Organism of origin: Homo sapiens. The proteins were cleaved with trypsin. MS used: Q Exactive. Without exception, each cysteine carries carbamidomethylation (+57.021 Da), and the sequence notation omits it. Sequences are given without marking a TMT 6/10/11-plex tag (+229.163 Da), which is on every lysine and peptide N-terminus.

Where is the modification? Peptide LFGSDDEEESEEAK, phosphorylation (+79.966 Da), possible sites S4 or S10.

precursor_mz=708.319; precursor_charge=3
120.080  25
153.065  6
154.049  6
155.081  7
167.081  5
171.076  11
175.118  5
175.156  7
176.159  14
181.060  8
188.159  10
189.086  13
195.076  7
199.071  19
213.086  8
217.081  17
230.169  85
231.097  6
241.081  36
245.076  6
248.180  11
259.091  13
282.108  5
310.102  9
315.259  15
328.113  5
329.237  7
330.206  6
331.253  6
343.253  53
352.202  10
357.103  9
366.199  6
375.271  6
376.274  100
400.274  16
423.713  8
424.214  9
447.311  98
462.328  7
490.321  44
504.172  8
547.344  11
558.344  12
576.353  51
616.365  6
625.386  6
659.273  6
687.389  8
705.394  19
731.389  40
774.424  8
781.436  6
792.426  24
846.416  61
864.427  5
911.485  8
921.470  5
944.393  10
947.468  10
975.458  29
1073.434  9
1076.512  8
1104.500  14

The ion evidence from y5 at 792.426, b6 at 944.393 and b7 at 1073.434 matches a modified S4 and not a modification on S10. The site is S4, and the peptide is written LFGS(+79.97)DDEEESEEAK.

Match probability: 0.99
Matched peaks:
376.274 y1 +K
447.311 y2 +A
576.353 y3 +E
705.394 y4 +E
792.426 y5 +S
921.470 y6 +E
343.253 b1 +L
490.321 b2 +F
547.344 b3 +G
944.393 b6 +S(+79.97)DD
1073.434 b7 +E
558.344 y3-H2O
687.389 y4-H2O
616.365 b4-H3PO4
731.389 b5-H3PO4
846.416 b6-H3PO4
975.458 b7-H3PO4
1104.500 b8-H3PO4
315.259 a1
462.328 a2
189.086 ES-CO internal
199.071 ES-H2O internal
217.081 ES internal
231.097 EE-CO internal
241.081 EE-H2O internal
245.076 DE internal
259.091 EE internal
120.080 immonium F
230.169 intact tag